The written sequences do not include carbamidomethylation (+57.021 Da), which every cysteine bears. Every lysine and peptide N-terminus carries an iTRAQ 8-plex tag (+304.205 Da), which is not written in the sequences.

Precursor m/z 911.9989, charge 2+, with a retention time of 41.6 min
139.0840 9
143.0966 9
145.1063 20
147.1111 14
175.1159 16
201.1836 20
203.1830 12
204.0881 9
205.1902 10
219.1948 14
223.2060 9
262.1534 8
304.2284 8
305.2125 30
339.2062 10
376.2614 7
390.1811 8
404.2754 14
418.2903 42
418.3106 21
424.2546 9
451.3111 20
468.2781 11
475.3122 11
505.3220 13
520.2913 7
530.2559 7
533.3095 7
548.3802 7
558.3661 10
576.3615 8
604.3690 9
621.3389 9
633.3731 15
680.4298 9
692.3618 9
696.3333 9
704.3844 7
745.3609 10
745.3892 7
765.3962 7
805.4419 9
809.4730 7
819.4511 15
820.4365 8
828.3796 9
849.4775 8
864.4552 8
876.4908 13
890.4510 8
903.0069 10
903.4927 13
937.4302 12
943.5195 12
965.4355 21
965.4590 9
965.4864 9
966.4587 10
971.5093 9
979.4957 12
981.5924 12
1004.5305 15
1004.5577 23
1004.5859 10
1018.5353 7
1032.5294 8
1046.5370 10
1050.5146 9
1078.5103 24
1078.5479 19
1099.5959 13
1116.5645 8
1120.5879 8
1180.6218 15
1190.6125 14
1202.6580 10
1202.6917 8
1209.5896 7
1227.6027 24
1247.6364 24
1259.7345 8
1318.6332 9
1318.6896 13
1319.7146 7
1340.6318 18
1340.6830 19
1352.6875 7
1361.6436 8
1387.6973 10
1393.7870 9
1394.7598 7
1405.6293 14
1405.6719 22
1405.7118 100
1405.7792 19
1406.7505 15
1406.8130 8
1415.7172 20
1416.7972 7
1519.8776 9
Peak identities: 175.1159 y1 +R; 520.2913 y4 +LTM; 621.3389 y5 +T; 692.3618 y6 +A; 805.4419 y7 +L; 876.4908 y8 +A; 1004.5577 y9 +Q; 1190.6125 y11 +AD; 1247.6364 y12 +G; 1318.6896 y13 +A; 1405.7118 y14 +S; 418.2903 b1 +I; 505.3220 b2 +S; 576.3615 b3 +A; 633.3731 b4 +G; 819.4511 b6 +AD; 1018.5353 b8 +QA; 1202.6580 b10 +LA; 1416.7972 b12 +TL; 390.1811 y3-NH3; 1387.6973 y14-H2O; 558.3661 b3-H2O; 548.3802 a3; 903.0069 prec-H2O++; 903.4927 prec-NH3++; 305.2125 cleaved tag
Best candidate: ISAGADQALATLTMR
Posterior probability: 0.99
Chemical formula: C70[13C]7H135N22[15N]O25S
Calculated monoisotopic mass: 1821.9925 Da
Explained intensity: 34%
Cleavages seen: 12 of 14
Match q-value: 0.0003
Neutral mass: 1821.983 Da
Residues the ladder does not order: A5-D6, T13-M14

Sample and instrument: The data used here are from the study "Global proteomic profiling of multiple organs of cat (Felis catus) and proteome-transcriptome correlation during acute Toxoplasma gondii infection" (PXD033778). The sample was obtained from Felis catus. Sample conditions: time: 7 days post-infection. Protease used: trypsin. Instrument of acquisition: TripleTOF 5600.